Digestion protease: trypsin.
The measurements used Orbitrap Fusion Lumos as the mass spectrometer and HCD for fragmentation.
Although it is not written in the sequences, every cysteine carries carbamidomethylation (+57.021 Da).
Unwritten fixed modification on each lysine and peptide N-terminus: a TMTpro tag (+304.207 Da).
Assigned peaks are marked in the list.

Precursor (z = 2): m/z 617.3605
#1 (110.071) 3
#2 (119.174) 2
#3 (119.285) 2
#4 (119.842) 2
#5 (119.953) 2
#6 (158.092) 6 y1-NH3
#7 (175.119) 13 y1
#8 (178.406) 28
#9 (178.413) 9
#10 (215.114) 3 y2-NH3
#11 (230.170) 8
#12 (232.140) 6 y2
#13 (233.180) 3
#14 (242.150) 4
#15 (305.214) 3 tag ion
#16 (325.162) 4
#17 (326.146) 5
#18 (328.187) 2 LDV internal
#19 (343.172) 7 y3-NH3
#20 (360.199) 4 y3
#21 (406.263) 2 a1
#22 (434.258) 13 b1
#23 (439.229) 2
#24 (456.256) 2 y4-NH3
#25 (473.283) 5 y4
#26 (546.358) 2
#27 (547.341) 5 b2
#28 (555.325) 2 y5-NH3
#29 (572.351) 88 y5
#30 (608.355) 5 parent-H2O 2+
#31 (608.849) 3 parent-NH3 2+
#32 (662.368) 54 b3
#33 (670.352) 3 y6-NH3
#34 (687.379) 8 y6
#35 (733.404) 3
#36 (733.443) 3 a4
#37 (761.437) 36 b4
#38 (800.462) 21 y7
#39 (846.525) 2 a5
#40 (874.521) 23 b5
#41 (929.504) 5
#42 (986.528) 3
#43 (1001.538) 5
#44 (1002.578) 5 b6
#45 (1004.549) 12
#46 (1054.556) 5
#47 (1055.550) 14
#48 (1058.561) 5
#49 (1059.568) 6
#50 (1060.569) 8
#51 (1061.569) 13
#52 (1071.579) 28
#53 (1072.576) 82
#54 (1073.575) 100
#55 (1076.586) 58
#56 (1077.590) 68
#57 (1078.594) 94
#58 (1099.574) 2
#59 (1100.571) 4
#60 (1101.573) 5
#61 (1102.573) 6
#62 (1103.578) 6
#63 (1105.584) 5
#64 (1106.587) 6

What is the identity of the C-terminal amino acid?
R, that is, arginine.

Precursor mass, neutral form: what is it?
M = (m/z − 1.00728) × 2 = 1232.706 Da.

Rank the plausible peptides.
ELDVLQGR (confidence 0.99)

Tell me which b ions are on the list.
b1, b2, b3, b4, b5 and b6.